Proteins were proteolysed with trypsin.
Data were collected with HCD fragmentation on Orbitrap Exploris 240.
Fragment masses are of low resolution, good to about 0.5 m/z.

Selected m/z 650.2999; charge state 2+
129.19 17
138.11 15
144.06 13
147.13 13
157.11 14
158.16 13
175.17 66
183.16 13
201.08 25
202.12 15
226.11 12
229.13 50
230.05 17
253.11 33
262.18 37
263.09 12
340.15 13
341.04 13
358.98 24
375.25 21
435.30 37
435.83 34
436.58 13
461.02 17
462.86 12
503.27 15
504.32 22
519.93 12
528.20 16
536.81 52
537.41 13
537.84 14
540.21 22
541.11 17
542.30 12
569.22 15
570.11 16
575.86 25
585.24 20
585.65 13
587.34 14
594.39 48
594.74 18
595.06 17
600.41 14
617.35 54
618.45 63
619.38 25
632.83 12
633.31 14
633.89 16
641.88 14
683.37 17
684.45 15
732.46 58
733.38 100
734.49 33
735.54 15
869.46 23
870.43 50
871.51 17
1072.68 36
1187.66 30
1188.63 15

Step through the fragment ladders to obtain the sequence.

Precursor record: m/z 650.2999 | charge 2+ | neutral mass 1298.585 Da.

y ladder as read from the C-terminus, with water plus a proton (19.018) as the base:
y1 175.17: +156.15 = R
y2 262.18: +87.01 = S
y3 375.25: +113.07 = L/I
y4 503.27: +128.02 = K/Q
y5 617.35: +114.08 = N
y6 732.46: +115.11 = D
y7 869.46: +137.00 = H
Step from the final y ion to the whole peptide (MH+): 430.13 = a gap of unknown composition

b fragments, read from the N-terminus, starting with one proton (1.007):
b2 229.13: +228.12 = possibly D + L/I, or E + V, or M + P, or N + N (order not shown)
b? 683.37: +454.24 = a gap of unknown composition

b 229.13 plus y 869.46 differs from the neutral mass plus two protons by 202.01 = possibly A + M, or C + V, or D + S, or T + T (order not shown)

These singly charged ions give only part of the sequence: <gap 228.12><gap 202.01>HDN(K/Q)LSR. L = Leu or Ile.

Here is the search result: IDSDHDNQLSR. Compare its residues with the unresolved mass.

- ID: calculated 228.111, observed 228.12
- SD: calculated 202.059, observed 202.01
Its calculated mass is 1298.585 Da, and the precursor gives 1298.585.

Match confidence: 0.99
Ion assignments: 175.17 (y_1), 732.46 (y_6), 617.35 (y_5), 229.13 (b_2), 435.30 (y_7++), 262.18 (y_2), 201.08 (a_2), 869.46 (y_7), 375.25 (y_3), 683.37 (b_6), 503.27 (y_4), 157.11 (y_1-H2O), 519.93 (b_9++)